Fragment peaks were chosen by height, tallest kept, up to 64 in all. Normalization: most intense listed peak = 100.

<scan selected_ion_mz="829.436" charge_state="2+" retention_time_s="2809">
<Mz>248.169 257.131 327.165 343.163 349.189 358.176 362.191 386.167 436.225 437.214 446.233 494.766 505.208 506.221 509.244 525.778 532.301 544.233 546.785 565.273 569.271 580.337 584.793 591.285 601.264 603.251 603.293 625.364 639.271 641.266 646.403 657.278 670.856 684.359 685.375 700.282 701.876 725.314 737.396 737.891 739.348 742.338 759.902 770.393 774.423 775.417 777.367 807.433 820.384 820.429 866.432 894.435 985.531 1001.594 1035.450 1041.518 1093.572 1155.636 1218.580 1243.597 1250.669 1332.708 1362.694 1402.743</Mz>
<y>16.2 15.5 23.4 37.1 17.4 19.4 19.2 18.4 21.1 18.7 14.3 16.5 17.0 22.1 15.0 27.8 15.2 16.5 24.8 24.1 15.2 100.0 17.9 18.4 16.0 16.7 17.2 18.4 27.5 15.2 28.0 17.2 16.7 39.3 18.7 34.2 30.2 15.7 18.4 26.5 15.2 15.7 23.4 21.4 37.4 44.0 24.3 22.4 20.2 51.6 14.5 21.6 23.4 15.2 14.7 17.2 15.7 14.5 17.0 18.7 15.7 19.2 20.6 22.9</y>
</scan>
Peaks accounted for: 327.17 is b4 | 349.19 is y3 | 436.23 is y4 | 580.34 is y11++ | 639.27 is b8-H2O | 657.28 is b8 | 701.88 is y14++ | 737.40 is y15++ | 737.89 is y15++ isotope | 774.42 is y7 | 820.43 is precursor-H2O++ | 866.43 is b10-H2O | 1001.59 is y9 | 1362.69 is b15-H2O | 1402.74 is y14
Best match: (ac)-AAAAGDGTVKPLQSAMK (almost certain, 99%)
Modifications: acetylation on the N-terminus
Calculated monoisotopic mass: 1656.8505 Da
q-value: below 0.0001
Taxon: Homo sapiens
Observed mass: 1656.857 Da
Residues the ladder does not order: A1-A2, G5-D6, G7-T8, V9-K10, P11-Q13, A15-K17

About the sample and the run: The origin of the sample is Homo sapiens. Conditions of this sample: material: cerebral cortex; clinical group: chronic traumatic encephalopathy; extract: sarkosyl-insoluble fraction. The proteins underwent trypsin digestion. The instrument was timsTOF Pro.